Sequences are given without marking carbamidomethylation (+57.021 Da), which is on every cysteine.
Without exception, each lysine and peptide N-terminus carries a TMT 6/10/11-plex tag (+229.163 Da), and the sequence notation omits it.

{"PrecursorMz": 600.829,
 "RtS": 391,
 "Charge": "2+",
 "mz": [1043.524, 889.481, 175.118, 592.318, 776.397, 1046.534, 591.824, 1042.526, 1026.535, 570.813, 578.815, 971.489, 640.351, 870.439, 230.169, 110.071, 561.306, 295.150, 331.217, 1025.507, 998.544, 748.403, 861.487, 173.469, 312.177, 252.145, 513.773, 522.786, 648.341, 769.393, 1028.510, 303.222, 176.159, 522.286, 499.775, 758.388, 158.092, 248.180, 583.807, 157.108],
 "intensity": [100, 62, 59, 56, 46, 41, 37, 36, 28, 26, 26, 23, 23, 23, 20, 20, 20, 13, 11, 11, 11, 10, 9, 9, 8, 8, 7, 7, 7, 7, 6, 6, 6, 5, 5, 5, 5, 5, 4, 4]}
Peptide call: TTESQLHR
Confidence: 99%
PTMs: only the fixed ones | Calculated monoisotopic mass: 1199.6461 Da | Bonds covered: 7 of 7 | Precursor neutral mass: 1199.643 Da
Assigned peaks: 175.118: y(1); 312.177: y(2); 640.351: y(5); 769.393: y(6); 870.439: y(7); 331.217: b(1); 561.306: b(3); 648.341: b(4); 776.397: b(5); 889.481: b(6); 1026.535: b(7); 513.773: b(7)++; 157.108: y(1)-H2O; 158.092: y(1)-NH3; 295.150: y(2)-NH3; 758.388: b(5)-H2O; 303.222: a(1); 748.403: a(5); 861.487: a(6); 998.544: a(7); 591.824: parent-H2O++; 592.318: parent-NH3++; 110.071: imm. H; 230.169: tag ion

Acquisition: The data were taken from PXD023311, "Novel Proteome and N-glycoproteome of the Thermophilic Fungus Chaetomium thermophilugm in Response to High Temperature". Derived from Thermochaetoides thermophila. Sample details: strain: CGMCC 3.17990; material: mycelium; medium: CCM medium; time: 3 days growth; temperature: 30, 50 and 55 °C mixed in one TMT set; fraction: 11. Digest: trypsin. Instrument used: Q Exactive Plus. Fragmentation used: HCD.